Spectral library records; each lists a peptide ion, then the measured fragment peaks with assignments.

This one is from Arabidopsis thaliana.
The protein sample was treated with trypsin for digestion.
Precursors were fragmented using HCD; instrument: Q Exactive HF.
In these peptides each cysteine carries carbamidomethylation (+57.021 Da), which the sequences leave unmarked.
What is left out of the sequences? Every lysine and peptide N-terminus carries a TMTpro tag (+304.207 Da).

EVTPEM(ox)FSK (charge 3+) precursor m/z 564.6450
• 101.072   7%
• 102.056   9% "E immonium"
• 110.072   21%
• 120.081   55% "F immonium"
• 136.076   12%
• 173.150   4%
• 175.119   9%
• 183.150   6%
• 195.077   4%
• 199.108   22% "int(TP)"
• 203.118   8%
• 207.113   5%
• 211.145   3%
• 227.103   45% "int(PE)"
• 230.171   43%
• 231.114   4%
• 232.177   12%
• 259.075   6% "int(EM(ox)-H2O)"
• 267.117   11% "int(M(ox)F-CO)"
• 277.086   4% "int(EM(ox))"
• 295.111   3% "int(M(ox)F)"
• 305.214   32% "intact tag"
• 308.685   6%
• 310.140   9%
• 317.690   3%
• 343.214   7% "y3++"
• 356.128   6% "int(PEM(ox)-H2O)"
• 368.157   6%
• 374.138   28% "int(PEM(ox))"
• 388.288   14%
• 404.283   4%
• 406.262   12% "a1"
• 418.298   6%
• 428.262   8%
• 433.251   4%
• 434.257   84% "b1"
• 450.318   4%
• 451.320   94% "y1"
• 455.189   4%
• 461.305   5%
• 492.312   5%
• 505.331   13% "a2"
• 513.315   13%
• 520.343   5% "y2-H2O"
• 524.211   6%
• 533.326   67% "b2"
• 537.350   4%
• 538.353   74% "y2"
• 562.353   4%
• 590.345   22%
• 606.379   13% "a3"
• 616.363   35% "b3-H2O"
• 633.375   6%
• 634.374   100% "b3"
• 670.336   6%
• 685.421   35% "y3"
• 695.403   4%
• 723.451   8%
• 768.459   10% "y4-CH4SO"
• 820.505   4%
• 832.470   9% "a5"
• 860.468   26% "b5"
• 879.490   4%
• 897.497   4% "y5-CH4SO"
Probability: 99%

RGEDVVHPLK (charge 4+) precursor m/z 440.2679
• 101.071   4%
• 110.072   100% "H immonium"
• 110.075   2%
• 120.081   5%
• 136.076   2%
• 147.113   2%
• 183.113   2%
• 183.150   20% "int(PL-CO)"
• 194.648   4%
• 200.140   10%
• 211.144   3% "int(PL)"
• 215.103   1% "int(DV)"
• 222.157   3%
• 226.164   3% "y1++"
• 228.135   4%
• 230.170   10%
• 232.177   3%
• 235.119   1% "int(HP)"
• 244.093   1%
• 254.675   2%
• 305.214   21% "intact tag"
• 309.698   2%
• 324.193   2% "b3++"
• 331.232   5% "y3++"
• 345.715   4%
• 362.236   2%
• 376.252   3%
• 381.206   3%
• 381.707   50% "b4++"
• 388.288   6%
• 430.748   4%
• 431.241   18% "b5++"
• 450.317   3%
• 451.320   62% "y1"
• 466.778   10%
• 468.278   34%
• 480.776   15% "b6++"
• 506.338   1%
• 507.339   2%
• 508.342   16%
• 535.308   6%
• 538.353   8%
• 549.305   7% "b7++"
• 564.404   27% "y2"
• 567.347   10%
• 606.285   2%
• 607.288   2%
• 619.373   6%
• 651.436   3%
• 661.458   9% "y3"
• 682.373   7%
• 705.354   2%
• 745.380   4% "b4-NH3"
• 761.403   2%
• 762.406   23% "b4"
• 777.431   2%
• 805.424   2%
• 844.450   2% "b5-NH3"
• 860.485   2%
• 861.475   12% "b5"
• 932.548   11% "a6"
• 942.484   2%
• 943.502   2%
• 960.543   11% "b6"
Probability: 99%